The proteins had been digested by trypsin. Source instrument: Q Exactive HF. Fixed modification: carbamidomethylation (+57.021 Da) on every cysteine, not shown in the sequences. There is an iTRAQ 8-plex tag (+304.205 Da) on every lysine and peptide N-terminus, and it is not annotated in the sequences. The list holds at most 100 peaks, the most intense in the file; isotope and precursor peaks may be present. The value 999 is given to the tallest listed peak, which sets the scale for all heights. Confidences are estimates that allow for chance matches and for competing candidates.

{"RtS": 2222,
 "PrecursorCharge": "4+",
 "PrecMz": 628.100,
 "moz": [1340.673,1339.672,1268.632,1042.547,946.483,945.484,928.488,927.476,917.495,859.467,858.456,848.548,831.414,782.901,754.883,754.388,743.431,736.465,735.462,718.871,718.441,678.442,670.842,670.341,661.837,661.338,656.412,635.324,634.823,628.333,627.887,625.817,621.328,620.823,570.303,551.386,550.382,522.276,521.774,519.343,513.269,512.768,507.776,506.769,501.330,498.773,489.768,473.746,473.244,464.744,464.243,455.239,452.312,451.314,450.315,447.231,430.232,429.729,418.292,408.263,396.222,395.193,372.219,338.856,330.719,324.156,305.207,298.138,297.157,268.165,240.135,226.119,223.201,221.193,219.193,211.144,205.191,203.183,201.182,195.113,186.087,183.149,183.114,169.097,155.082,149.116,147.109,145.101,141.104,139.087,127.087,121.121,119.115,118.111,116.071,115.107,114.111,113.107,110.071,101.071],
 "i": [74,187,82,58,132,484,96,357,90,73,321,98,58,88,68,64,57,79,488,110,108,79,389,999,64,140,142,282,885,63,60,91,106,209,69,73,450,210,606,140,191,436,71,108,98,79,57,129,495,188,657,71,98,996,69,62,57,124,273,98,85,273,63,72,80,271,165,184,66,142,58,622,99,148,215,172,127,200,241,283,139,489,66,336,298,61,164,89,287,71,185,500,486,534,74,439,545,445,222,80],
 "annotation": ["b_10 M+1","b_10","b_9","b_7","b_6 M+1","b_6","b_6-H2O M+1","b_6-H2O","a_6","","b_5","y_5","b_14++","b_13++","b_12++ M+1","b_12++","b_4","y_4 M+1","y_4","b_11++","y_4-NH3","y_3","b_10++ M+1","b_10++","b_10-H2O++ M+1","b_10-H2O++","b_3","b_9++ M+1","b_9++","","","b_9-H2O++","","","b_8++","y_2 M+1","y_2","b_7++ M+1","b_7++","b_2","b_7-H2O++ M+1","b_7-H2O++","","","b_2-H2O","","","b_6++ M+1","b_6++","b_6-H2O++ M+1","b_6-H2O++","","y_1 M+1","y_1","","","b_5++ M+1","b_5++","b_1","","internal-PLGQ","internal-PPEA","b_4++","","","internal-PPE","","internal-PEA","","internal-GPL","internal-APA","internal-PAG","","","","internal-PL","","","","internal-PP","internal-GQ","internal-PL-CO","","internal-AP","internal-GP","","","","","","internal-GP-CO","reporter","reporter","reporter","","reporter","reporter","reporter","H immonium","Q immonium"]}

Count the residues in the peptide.
Residue count: 19.

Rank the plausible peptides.
LTHSDSPPEAPAGPLGQVK
Assignment confidence: 99%

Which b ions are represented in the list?
b1, b2, b3, b4, b5, b6, b7, b8, b9, b10, b11, b12, b13 and b14.

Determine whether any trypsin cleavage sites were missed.
No.